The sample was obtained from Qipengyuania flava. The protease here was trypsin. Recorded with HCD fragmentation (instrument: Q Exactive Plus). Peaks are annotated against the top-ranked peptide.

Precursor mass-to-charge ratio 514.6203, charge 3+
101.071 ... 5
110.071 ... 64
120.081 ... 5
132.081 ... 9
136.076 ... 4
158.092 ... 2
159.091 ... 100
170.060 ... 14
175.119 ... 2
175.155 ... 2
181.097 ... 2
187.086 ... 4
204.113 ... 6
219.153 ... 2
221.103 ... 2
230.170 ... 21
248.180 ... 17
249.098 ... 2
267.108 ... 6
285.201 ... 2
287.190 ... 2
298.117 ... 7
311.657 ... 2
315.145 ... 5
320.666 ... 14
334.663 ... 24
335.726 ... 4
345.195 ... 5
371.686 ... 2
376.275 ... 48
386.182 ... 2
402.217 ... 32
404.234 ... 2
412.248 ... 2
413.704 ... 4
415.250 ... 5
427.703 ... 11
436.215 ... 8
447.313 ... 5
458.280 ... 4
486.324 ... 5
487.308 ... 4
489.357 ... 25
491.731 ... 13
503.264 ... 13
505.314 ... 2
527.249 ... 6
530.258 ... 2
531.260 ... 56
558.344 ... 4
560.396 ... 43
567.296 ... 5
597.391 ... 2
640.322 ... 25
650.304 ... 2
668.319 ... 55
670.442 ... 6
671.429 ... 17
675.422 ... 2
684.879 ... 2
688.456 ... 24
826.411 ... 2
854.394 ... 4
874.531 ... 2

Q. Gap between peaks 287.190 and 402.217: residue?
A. The distance between the peaks is 115.027, which fits the residue mass of aspartate (D), 115.027.

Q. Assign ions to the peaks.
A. 101.071 Imm-Q; 110.071 Imm-H; 159.091 Imm-W; 230.170 tag ion; 249.098 internal EH-H2O; 267.108 internal EH; 287.190 b1; 315.145 internal WQ; 334.663 b4++; 376.275 y1; 386.182 internal WQA; 402.217 b2; 427.703 b5++; 489.357 y2; 491.731 b6++; 503.264 a3; 527.249 b7++; 531.260 b3; 560.396 y3; 640.322 a4; 650.304 b4-H2O; 668.319 b4; 670.442 y4-H2O; 671.429 y4-NH3; 688.456 y4; 854.394 b5; 874.531 y5

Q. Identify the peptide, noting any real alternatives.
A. (tmt)-GDEHWQAIK(tmt) [secure, 99%]

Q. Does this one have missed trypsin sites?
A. No site was missed.